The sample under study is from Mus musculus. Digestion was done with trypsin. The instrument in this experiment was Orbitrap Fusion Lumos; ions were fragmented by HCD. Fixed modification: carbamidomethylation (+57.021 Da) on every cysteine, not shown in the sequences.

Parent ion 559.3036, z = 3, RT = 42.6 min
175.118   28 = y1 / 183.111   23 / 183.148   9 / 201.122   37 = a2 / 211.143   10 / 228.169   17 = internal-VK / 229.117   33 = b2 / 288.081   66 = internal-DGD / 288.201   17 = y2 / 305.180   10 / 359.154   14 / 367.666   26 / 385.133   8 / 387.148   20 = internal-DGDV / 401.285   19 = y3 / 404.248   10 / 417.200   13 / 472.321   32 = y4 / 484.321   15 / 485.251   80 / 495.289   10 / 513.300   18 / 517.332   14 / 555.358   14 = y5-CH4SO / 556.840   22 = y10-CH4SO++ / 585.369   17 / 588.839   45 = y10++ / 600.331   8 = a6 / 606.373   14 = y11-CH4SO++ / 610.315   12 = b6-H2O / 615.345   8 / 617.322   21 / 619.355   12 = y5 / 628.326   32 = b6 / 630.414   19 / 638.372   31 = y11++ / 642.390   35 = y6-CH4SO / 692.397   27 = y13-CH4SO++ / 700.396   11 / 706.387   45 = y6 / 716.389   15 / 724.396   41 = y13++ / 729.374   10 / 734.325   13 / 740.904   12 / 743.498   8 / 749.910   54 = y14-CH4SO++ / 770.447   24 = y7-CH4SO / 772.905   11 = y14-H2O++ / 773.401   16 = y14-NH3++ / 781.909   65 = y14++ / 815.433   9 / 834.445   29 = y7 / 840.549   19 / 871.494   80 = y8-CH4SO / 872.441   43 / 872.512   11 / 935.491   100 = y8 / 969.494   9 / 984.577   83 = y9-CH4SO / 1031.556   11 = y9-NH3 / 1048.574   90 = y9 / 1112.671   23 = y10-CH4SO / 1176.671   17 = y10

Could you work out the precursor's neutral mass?
1674.889 Da = 3 × (m/z − 1.00728).

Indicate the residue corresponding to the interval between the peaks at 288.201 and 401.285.
The distance between the peaks is 113.084, which fits the residue mass of leucine or isoleucine (L/I), 113.084.

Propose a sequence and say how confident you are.
IDGDVKLTQSM(+15.99)AIIR
Probability: 0.99
Runners-up: none